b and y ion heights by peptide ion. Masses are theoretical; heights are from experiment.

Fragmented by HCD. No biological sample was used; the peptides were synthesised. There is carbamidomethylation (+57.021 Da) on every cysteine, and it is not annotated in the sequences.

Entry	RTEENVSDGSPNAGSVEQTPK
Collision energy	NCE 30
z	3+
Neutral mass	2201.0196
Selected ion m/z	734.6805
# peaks
147.113 [28] (y1)
244.166 [277] (y2)
258.156 [13] (b2)
315.646 [18] (b5²⁺)
345.213 [151] (y3)
351.195 [20] (y6²⁺)
365.180 [101] (b6²⁺)
387.199 [42] (b3)
408.696 [51] (b7²⁺)
466.209 [22] (b8²⁺)
473.272 [91] (y4)
494.720 [67] (b9²⁺)
516.241 [98] (b4)
538.236 [56] (b10²⁺)
564.288 [993] (y11²⁺)
586.763 [16] (b11²⁺)
602.314 [209] (y5)
607.804 [27] (y12²⁺)
630.284 [368] (b5)
643.784 [41] (b12²⁺)
679.303 [157] (b13²⁺)
701.383 [261] (y6)
729.353 [462] (b6)
788.415 [215] (y7)
816.385 [167] (b7)
845.436 [674] (y8)
916.473 [355] (y9)
931.412 [278] (b8)
988.433 [248] (b9)
1030.516 [245] (y10)
1075.465 [999] (b10)
1127.569 [385] (y11)
1271.623 [31] (y13)
1286.561 [30] (b12)

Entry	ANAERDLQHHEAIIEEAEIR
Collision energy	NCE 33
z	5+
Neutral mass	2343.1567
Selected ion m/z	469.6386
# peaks
175.119 [235] (y1)
186.087 [43] (b2)
244.645 [41] (y4²⁺)
288.203 [453] (y2)
417.246 [396] (y3)
434.538 [39] (b11³⁺)
458.217 [119] (b12³⁺)
488.283 [384] (y4)
495.911 [13] (b13³⁺)
518.252 [33] (b9²⁺)
586.781 [121] (b10²⁺)
617.325 [233] (y5)
651.303 [551] (b11²⁺)
657.295 [42] (b6)
686.821 [999] (b12²⁺)
743.363 [526] (b13²⁺)
746.368 [75] (y6)
770.379 [18] (b7)
799.905 [93] (b14²⁺)
864.427 [57] (b15²⁺)
898.438 [31] (b8)
1035.497 [81] (b9)

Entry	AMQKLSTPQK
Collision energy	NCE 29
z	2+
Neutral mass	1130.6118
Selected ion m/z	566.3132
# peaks
147.113 [417] (y1)
203.085 [375] (b2)
275.171 [50] (y2)
331.143 [323] (b3)
372.224 [861] (y3)
459.238 [113] (b4)
465.274 [300] (y8²⁺)
473.272 [300] (y4)
530.795 [402] (y9²⁺)
560.304 [584] (y5)
572.323 [276] (b5)
659.354 [195] (b6)
673.388 [999] (y6)
760.402 [254] (b7)
801.483 [884] (y7)
929.541 [575] (y8)
985.514 [207] (b9)

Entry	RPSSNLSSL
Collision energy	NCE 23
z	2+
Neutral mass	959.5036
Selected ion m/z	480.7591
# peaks
132.102 [264] (y1)
219.134 [749] (y2)
254.161 [19] (b2)
271.638 [17] (b5²⁺)
306.166 [152] (y3)
328.180 [142] (b6²⁺)
341.193 [7] (b3)
371.696 [122] (b7²⁺)
415.212 [65] (b8²⁺)
419.250 [15] (y4)
428.225 [15] (b4)
542.268 [202] (b5)
655.352 [645] (b6)
742.384 [999] (b7)
829.416 [530] (b8)

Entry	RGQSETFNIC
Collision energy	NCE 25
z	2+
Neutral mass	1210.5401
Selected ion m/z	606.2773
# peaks
179.048 [999] (y1)
214.130 [6] (b2)
292.133 [243] (y2)
342.188 [23] (b3)
403.693 [28] (b7²⁺)
406.175 [23] (y3)
429.220 [19] (b4)
460.715 [109] (b8²⁺)
517.257 [140] (b9²⁺)
553.244 [10] (y4)
558.263 [111] (b5)
654.292 [8] (y5)
659.311 [219] (b6)
806.379 [211] (b7)
920.422 [814] (b8)
1033.506 [687] (b9)

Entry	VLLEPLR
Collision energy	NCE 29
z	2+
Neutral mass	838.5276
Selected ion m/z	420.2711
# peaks
175.119 [78] (y1)
213.160 [251] (b2)
288.203 [3] (y2)
314.195 [4] (y5²⁺)
326.244 [16] (b3)
370.737 [3] (y6²⁺)
385.256 [393] (y3)
455.286 [2] (b4)
514.298 [239] (y4)
627.382 [999] (y5)
740.466 [187] (y6)

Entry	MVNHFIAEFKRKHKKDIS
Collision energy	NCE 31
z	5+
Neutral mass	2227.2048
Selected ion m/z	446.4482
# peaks
106.050 [999] (y1)
110.071 [697] (imm H)
219.134 [93] (y2)
231.116 [103] (b2)
241.613 [39] (b4²⁺)
295.679 [37] (y5²⁺)
345.159 [25] (b3)
364.208 [89] (y6²⁺)
429.595 [556] (y10³⁺)
462.256 [184] (y4)
472.609 [41] (y11³⁺)
482.218 [88] (b4)
496.288 [647] (y12³⁺)
501.275 [68] (b12³⁺)
506.307 [86] (y8²⁺)
533.982 [297] (y13³⁺)
570.354 [208] (y9²⁺)
583.005 [280] (y14³⁺)
590.351 [180] (y5)
628.692 [511] (y15³⁺)
632.358 [142] (b15³⁺)
643.888 [360] (y10²⁺)
666.706 [235] (y16³⁺)
708.410 [375] (y11²⁺)
727.410 [50] (y6)
743.928 [537] (y12²⁺)
800.470 [146] (y13²⁺)
874.004 [178] (y14²⁺)